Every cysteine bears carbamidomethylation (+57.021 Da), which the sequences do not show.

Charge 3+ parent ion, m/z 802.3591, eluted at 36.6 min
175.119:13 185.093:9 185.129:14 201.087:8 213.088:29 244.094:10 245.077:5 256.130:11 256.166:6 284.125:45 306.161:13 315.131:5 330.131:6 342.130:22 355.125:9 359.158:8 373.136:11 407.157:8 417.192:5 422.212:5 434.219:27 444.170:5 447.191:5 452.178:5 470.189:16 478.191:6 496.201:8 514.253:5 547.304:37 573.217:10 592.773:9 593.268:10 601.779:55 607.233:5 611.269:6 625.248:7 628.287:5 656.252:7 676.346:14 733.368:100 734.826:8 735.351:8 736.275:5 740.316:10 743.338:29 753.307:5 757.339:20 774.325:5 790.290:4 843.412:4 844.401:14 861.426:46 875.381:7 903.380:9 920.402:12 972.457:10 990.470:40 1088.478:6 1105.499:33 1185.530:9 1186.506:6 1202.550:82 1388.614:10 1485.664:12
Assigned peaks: 175.119 is y_1; 306.161 is y_2; 434.219 is y_3; 547.304 is y_4; 676.346 is y_5; 733.368 is y_6; 861.426 is y_7; 990.470 is y_8; 1105.499 is y_9; 1202.550 is y_10; 601.779 is y_10++; 1388.614 is y_12; 1485.664 is y_13; 743.338 is y_13++; 185.129 is b_2; 256.166 is b_3; 514.253 is b_5; 757.339 is b_7; 920.402 is b_8; 417.192 is y_3-NH3; 843.412 is y_7-H2O; 844.401 is y_7-NH3; 422.212 is y_7-H2O++; 972.457 is y_8-H2O; 1088.478 is y_9-NH3; 1185.530 is y_10-NH3; 592.773 is y_10-H2O++; 593.268 is y_10-NH3++; 734.826 is y_13-NH3++; 611.269 is b_6-NH3; 740.316 is b_7-NH3; 903.380 is b_8-NH3; 185.093 is int PD-CO; 201.087 is int AE; 213.088 is int PD; 244.094 is int EN; 245.077 is int DE; 284.125 is int PGE; 315.131 is int EQG; 330.131 is int AEE; 342.130 is int EPD; 355.125 is int EEN-H2O; 373.136 is int EEN; 407.157 is int NEY; 444.170 is int AEEN; 447.191 is int EYPG; 470.189 is int PDEQ; 625.248 is int PGEPDE; 656.252 is int PDEQGE
Likeliest peptide: ALAEENEYPGEPDEQGEIQMR
Probability correct: 0.99
Modified residues: none
Formula: C100H153N27O40S
Intensity explained: 90%
Bond coverage: 16 of 20
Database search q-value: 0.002
Taxon: Gibberella zeae

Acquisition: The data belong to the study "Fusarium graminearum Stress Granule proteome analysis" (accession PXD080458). The origin of the sample is Fusarium graminearum. Conditions of this sample: extract: stress granule-enriched fraction. Digestion protease: trypsin. Recorded on Q Exactive.